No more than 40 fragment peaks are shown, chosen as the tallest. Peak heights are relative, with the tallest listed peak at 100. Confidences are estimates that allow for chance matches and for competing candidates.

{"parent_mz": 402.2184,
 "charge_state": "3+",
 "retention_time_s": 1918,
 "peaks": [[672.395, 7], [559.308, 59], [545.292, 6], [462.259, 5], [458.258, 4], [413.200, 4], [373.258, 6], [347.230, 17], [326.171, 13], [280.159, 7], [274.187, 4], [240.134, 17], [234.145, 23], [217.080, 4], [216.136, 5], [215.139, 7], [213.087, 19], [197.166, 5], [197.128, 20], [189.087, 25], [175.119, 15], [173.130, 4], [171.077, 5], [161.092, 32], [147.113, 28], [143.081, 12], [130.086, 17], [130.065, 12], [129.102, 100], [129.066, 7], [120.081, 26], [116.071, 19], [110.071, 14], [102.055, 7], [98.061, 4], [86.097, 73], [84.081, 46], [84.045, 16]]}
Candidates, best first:
#1 TSSEKIPDLSK 99%
Modified residues: none
Precursor mass error: -1.1 ppm
Matched intensity: 74%
Bonds covered: 7 of 10
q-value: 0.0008
Protein: Uncharacterized protein (DPMN_153281, A0A9D4J852)
Location: 108-118
Organism: Dreissena polymorpha
Measured neutral mass: 1203.633 Da
Order not shown by the fragments: T1-S2, S3-K5
Labelled peaks: 84.045 (imm E-H2O); 84.081 (imm K-NH3); 86.097 (imm L/I); 102.055 (imm E); 129.102 (y1-H2O); 130.086 (y1-NH3); 147.113 (y1); 161.092 (a2); 171.077 (b2-H2O); 189.087 (b2); 213.087 (internal PD); 216.136 (y2-H2O); 217.080 (internal SE); 234.145 (y2); 280.159 (y5++); 326.171 (internal IPD); 347.230 (y3); 458.258 (internal SEKI); 462.259 (y4); 559.308 (y5); 672.395 (y6)

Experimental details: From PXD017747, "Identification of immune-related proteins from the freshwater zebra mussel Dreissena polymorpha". In terms of species, the sample is from Dreissena polymorpha. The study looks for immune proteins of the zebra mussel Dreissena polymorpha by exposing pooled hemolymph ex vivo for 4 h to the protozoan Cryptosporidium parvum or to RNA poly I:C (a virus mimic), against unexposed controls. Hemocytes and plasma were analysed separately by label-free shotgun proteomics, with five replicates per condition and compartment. Digestion was done with trypsin. What were the spectra measured on? Q Exactive HF.